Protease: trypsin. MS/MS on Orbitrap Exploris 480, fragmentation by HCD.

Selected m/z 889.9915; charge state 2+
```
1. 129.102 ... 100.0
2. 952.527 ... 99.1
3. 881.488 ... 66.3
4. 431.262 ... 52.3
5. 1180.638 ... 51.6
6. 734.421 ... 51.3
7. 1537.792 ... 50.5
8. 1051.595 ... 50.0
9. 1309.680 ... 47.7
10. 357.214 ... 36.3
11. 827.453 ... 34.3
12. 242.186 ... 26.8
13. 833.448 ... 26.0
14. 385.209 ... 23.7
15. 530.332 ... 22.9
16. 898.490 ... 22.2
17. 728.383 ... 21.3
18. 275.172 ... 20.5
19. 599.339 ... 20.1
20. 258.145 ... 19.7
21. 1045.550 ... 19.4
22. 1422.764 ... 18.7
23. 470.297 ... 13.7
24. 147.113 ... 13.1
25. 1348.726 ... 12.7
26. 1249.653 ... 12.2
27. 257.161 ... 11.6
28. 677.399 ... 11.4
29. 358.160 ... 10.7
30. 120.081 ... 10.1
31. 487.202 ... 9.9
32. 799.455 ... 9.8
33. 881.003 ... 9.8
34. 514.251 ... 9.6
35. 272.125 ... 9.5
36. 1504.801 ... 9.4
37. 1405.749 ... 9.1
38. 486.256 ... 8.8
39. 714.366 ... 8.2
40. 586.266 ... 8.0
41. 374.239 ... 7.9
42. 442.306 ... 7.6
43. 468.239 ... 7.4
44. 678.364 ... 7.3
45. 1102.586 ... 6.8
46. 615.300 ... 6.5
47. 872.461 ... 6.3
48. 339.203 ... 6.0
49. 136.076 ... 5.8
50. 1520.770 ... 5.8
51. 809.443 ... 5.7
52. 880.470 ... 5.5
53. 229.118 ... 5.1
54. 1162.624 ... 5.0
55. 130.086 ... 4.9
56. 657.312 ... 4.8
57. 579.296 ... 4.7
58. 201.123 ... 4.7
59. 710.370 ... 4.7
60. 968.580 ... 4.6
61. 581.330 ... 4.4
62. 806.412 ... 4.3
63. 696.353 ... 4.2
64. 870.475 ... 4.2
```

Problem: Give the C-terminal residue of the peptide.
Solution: Lysine (K).

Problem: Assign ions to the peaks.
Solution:
147.113,y1 +K
275.172,y2 +Q
374.239,y3 +V
431.262,y4 +G
530.332,y5 +V
677.399,y6 +F
734.421,y7 +G
881.488,y8 +F
952.527,y9 +A
1051.595,y10 +V
1180.638,y11 +E
1309.680,y12 +E
1422.764,y13 +L
1537.792,y14 +D
833.448,y15++ +K
242.186,b2 +LK
357.214,b3 +D
470.297,b4 +L
599.339,b5 +E
728.383,b6 +E
827.453,b7 +V
898.490,b8 +A
1045.550,b9 +F
1102.586,b10 +G
1249.653,b11 +F
1348.726,b12 +V
1405.749,b13 +G
1504.801,b14 +V
129.102,y1-H2O
130.086,y1-NH3
257.161,y2-H2O
258.145,y2-NH3
1162.624,y11-H2O
1520.770,y14-NH3
339.203,b3-H2O
581.330,b5-H2O
710.370,b6-H2O
809.443,b7-H2O
880.470,b8-H2O
442.306,a4
799.455,a7
201.123,int DL-CO
229.118,int DL
358.160,int DLE
486.256,int KDLE
487.202,int DLEE
120.081,imm. F

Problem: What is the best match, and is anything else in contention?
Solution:
1) LKDLEEVAFGFVGVQK (prob. 99%)

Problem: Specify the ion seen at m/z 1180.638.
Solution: The m/z 1180.638 peak is y11, meaning the last 11 residues (EVAFGFVGVQK), charge 1+.

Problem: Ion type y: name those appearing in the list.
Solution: y1, y2, y3, y4, y5, y6, y7, y8, y9, y10, y11, y12, y13, y14 and y15.